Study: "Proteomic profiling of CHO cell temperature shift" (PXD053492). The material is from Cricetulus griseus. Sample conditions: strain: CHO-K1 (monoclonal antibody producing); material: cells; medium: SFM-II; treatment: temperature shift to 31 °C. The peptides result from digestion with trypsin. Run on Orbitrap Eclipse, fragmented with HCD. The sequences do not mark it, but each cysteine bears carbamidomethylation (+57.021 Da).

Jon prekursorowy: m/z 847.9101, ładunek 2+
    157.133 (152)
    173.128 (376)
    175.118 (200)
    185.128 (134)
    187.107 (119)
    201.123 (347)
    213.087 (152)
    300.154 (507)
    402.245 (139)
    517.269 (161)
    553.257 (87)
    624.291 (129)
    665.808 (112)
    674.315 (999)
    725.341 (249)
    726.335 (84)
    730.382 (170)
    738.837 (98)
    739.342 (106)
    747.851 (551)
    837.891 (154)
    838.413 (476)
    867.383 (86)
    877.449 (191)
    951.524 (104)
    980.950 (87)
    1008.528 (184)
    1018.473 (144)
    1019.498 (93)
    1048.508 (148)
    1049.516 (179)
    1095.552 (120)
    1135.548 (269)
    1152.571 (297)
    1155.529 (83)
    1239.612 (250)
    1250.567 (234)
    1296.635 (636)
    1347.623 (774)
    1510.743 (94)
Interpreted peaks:
a2	173.13
y1	175.12
b2	201.12
int(PD)	213.09
y3	402.25
y4	517.27
y12-NH3++	665.81
y12++	674.32
y6	730.38
y13-H2O++	738.84
y13-NH3++	739.34
y13++	747.85
y7	877.45
y9	1048.51
y9 isotope	1049.52
y10	1135.55
y11	1250.57
y12	1347.62
Candidate: SIFPDSGNFNVDNIR
Confidence: confident
Competing matches: nothing close
PTMs: none | Calculated monoisotopic mass: 1693.8060 Da | Error: -0.2 ppm | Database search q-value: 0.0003 | Observed mass: 1693.806 Da | Termini: one end was not made by the enzyme | Residues the ladder does not order: S1-I2, G7-N8, N10-V11, N13-I14